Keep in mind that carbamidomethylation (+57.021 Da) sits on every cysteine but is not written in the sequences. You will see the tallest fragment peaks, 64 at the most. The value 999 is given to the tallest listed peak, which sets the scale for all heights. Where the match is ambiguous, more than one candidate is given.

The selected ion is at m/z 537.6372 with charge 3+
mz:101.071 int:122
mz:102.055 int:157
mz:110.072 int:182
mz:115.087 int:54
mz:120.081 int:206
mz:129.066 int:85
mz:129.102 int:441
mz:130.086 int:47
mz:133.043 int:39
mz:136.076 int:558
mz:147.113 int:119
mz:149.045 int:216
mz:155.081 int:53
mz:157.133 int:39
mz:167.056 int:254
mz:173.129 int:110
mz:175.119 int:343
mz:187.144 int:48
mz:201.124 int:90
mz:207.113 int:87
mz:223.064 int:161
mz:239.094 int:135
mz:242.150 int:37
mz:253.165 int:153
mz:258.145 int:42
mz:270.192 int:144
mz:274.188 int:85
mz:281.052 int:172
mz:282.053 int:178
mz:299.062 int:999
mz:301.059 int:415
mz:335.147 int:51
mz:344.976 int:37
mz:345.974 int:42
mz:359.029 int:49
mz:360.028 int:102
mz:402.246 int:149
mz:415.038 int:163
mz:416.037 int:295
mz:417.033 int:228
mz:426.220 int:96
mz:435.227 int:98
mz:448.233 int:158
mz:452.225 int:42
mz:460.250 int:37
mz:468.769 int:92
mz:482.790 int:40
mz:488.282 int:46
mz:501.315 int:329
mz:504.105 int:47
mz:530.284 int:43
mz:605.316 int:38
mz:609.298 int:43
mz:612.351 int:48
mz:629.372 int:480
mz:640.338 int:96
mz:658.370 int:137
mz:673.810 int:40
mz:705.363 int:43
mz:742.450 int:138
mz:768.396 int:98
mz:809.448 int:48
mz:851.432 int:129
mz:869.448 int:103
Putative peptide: LRPGSEQTLQVQVR 0.99
Molecular formula: C68H119N23O22 | Share of listed intensity explained: 30% | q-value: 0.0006 | Protein's organism: Felis catus | Neutral mass: 1609.890 Da | Residues whose order the peaks leave open: L1-R2, P3-E6
What each peak is: 101.071 [immonium Q]; 102.055 [immonium E]; 175.119 [y1]; 253.165 [b2-NH3]; 270.192 [b2]; 274.188 [y2]; 402.246 [y3]; 426.220 [b8-H2O(2+)]; 435.227 [b8(2+)]; 501.315 [y4]; 612.351 [y5-NH3]; 629.372 [y5]; 640.338 [b6]; 742.450 [y6]; 768.396 [b7]; 851.432 [b8-H2O]; 869.448 [b8]

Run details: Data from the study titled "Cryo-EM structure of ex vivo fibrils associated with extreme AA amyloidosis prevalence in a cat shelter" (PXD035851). This sample is of Felis catus origin. The sample: strain: domestic short hair; material: kidney; health: AA amyloidosis with renal failure; setting: animal shelter. The digest was prepared with trypsin. Fragmentation was carried out by HCD, with Q Exactive as the instrument.